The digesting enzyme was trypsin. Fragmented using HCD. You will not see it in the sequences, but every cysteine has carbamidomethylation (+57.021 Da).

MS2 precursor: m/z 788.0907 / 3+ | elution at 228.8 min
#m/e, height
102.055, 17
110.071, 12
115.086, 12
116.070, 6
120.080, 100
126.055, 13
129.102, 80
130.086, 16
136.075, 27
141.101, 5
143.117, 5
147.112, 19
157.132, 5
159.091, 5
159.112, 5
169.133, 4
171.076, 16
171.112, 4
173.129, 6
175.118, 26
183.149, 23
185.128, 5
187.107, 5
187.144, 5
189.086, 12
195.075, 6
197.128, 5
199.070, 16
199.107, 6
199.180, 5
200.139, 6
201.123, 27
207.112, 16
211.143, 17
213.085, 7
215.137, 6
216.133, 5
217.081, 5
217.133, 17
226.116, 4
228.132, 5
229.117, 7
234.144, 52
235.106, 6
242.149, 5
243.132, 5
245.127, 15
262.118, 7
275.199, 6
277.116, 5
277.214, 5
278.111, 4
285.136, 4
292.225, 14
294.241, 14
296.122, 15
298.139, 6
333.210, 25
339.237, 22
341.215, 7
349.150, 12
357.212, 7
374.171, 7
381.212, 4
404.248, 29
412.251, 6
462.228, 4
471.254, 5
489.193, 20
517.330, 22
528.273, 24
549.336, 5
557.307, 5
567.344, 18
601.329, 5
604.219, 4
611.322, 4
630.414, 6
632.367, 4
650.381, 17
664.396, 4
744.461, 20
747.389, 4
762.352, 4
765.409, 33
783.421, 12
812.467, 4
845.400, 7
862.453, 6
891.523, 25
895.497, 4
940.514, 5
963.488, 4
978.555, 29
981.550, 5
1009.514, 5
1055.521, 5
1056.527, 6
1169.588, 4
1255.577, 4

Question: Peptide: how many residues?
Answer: Length: 21 residues.

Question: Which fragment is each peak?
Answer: 120.08 -> F immonium, 129.10 -> y_1-H2O, 234.14 -> y_2, 765.41 -> b_7-H2O, 404.25 -> y_4, 978.56 -> y_9, 333.21 -> y_3, 891.52 -> y_8, 517.33 -> y_5, 339.24 -> internal PLK, 489.19 -> internal DPFE, 744.46 -> y_7, 147.11 -> y_1, 567.34 -> internal PLKID, 102.06 -> a_1, 650.38 -> b_6-H2O, 130.09 -> y_1-NH3, 199.07 -> b_2-H2O, 296.12 -> b_3-H2O, 783.42 -> b_7, 189.09 -> a_2, 349.15 -> internal SFN, 374.17 -> internal PFE, 341.22 -> internal NLL, 357.21 -> internal KID, 412.25 -> internal NLLA, 630.41 -> y_6, 862.45 -> b_8-H2O, 216.13 -> y_2-H2O, 217.08 -> b_2, 664.40 -> internal PLKIDP

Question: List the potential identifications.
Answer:
1. ESPLKIDPFEDLSFNLLAVSK	99%